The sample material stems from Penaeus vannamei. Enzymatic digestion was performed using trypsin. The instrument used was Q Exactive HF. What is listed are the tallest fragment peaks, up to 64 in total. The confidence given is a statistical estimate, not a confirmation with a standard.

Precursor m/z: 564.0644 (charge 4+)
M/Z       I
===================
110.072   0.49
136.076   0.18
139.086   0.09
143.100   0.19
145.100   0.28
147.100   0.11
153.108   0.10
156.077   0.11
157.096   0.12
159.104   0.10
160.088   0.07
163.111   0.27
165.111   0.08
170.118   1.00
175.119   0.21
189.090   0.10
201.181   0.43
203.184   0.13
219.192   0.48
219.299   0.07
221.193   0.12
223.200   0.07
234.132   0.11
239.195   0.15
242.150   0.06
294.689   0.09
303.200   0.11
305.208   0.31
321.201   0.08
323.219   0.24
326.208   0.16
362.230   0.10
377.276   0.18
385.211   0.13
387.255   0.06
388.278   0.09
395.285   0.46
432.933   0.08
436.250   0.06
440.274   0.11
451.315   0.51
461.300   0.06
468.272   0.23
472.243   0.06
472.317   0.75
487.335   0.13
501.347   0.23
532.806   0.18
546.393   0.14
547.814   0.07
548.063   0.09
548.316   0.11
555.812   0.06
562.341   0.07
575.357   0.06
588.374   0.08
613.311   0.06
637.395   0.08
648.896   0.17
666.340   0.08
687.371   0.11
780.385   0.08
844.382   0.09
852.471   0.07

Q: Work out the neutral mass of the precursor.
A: 2252.228 Da, the result of (m/z minus 1.00728) times 4.

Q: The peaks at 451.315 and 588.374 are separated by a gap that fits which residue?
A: Gap 137.059: histidine (H), residue mass 137.059.

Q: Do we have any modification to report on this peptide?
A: Yes, record an iTRAQ 8-plex tag on the N-terminus, oxidation on M2, an iTRAQ 8-plex tag on K7 and an iTRAQ 8-plex tag on K10.

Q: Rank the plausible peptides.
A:
  (+304.21)-YM(+15.99)DNIFK(+304.21)EHK(+304.21): 98%

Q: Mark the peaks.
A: 110.072 = H immonium; 136.076 = Y immonium; 294.689 = y2^2+; 305.208 = tag ion; 432.933 = y5^3+; 440.274 = a1; 451.315 = y1; 468.272 = b1; 548.063 = prec-CH4SO^4+; 548.316 = prec-CH4SO^4+ isotope; 575.357 = y4^2+; 588.374 = y2; 648.896 = y5^2+; 666.340 = b3-CH4SO; 844.382 = b4

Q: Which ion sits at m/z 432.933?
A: The signal at m/z 432.933 corresponds to y5^3+, namely the last 5 residues (FKEHK), charge 3+.

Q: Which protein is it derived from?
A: Hemocyanin subunit L2 (C7M84_018733, A0A423SGU8), residues 50 to 59; number of other genes with the same peptide: 28.

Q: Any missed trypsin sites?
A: 1 left uncut: after K7.

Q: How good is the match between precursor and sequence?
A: Expected m/z 564.0671; deviation -4.7 ppm.